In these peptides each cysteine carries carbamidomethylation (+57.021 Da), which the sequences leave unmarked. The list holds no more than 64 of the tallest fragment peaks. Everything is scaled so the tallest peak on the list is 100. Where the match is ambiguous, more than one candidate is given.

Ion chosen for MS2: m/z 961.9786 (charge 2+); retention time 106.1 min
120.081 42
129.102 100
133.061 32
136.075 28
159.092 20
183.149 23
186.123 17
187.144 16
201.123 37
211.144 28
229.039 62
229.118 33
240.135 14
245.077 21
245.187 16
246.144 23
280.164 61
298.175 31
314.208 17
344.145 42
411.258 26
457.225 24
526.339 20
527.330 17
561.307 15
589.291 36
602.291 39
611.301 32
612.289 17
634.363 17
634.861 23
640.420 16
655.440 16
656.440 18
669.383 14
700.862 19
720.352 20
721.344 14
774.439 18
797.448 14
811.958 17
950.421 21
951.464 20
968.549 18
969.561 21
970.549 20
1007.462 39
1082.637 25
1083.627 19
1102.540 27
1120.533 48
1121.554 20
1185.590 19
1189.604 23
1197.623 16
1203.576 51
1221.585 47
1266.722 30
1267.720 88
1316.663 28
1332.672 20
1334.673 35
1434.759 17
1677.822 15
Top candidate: KMTDIMTEGITIVEDIN (near certain)
Mods: none; Elemental formula: C81H139N19O30S2; Calculated monoisotopic mass: 1921.9377 Da; Precursor error: +2.6 ppm; Matched intensity: 35%; Cleavages seen: 9 of 16; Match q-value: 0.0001; Species: Homo sapiens; Observed mass: 1921.943 Da; Stretches of unproven order: K1-I5, T7-E8, V13-D15
Matched peaks: y_1 at 133.061, y_2 at 246.144, b_5 at 589.291, b_6 at 720.352, b_8 at 950.421, b_9 at 1007.462, b_10 at 1120.533, b_11 at 1221.585, b_11^2+ at 611.301, b_12 at 1334.673, b_15 at 1677.822, y_2-17 at 229.118, y_3-17 at 344.145, y_11-18 at 1185.590, b_10-18 at 1102.540, b_11-18 at 1203.576, b_11-18^2+ at 602.291, b_12-18 at 1316.663, a_5 at 561.307, int TIV at 314.208

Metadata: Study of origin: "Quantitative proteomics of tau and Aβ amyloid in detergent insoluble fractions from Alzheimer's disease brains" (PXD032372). Origin (species): Homo sapiens. Sample conditions: material: frontal cortex; clinical group: Alzheimer's disease. Digestion protease: Lys-N. Spectra were acquired by HCD fragmentation; the instrument was Orbitrap Eclipse.